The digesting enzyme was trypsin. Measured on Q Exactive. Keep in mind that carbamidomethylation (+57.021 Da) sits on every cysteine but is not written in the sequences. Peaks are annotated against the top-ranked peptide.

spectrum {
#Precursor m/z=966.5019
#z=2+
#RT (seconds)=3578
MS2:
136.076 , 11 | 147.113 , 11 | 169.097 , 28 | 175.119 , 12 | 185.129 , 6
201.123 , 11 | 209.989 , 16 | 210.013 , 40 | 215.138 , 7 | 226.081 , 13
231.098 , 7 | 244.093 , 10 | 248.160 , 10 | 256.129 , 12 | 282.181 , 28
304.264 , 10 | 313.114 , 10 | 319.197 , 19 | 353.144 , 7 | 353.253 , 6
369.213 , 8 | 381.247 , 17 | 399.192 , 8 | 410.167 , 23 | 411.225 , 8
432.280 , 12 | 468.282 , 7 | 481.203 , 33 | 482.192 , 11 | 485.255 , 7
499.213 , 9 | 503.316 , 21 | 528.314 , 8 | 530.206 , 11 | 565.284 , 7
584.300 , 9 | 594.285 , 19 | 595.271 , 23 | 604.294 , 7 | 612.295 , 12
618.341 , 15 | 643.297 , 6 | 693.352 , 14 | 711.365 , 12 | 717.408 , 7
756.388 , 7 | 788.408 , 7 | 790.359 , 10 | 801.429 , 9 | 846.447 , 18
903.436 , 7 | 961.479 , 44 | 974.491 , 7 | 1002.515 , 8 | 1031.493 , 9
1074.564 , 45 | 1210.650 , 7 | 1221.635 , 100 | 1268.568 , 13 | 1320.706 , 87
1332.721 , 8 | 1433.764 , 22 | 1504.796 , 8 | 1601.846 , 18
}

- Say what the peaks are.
  147.113 = y1 | 248.160 = y2 | 319.197 = y3 | 432.280 = y4 | 503.316 = y5 | 618.341 = y6 | 717.408 = y7 | 846.447 = y8 | 961.479 = y9 | 1074.564 = y10 | 1221.635 = y11 | 1320.706 = y12 | 1433.764 = y13 | 801.429 = y15 2+ | 244.093 = b2 | 499.213 = b5 | 612.295 = b6 | 711.365 = b7 | 226.081 = b2-H2O | 313.114 = b3-H2O | 410.167 = b4-H2O | 481.203 = b5-H2O | 482.192 = b5-NH3 | 594.285 = b6-H2O | 595.271 = b6-NH3 | 693.352 = b7-H2O | 584.300 = a6 | 169.097 = PA internal | 185.129 = AI internal | 256.129 = SPA internal | 282.181 = PAI internal | 369.213 = SPAI internal | 381.247 = PAIV internal | 528.314 = PAIVF internal

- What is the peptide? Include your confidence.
  ENSPAIVFIDEVDAIATK, very high, 99%

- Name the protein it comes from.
  Putative 26S proteasome regulatory subunit 6b (TGGT1_229950, A0A125YVJ5), residues 246 to 263.

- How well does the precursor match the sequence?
  Calculation gives m/z 966.5017, hence an error of +0.2 ppm.

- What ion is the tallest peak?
  m/z 1221.635 is identified as y11, representing the last 11 residues (FIDEVDAIATK), charge 1+.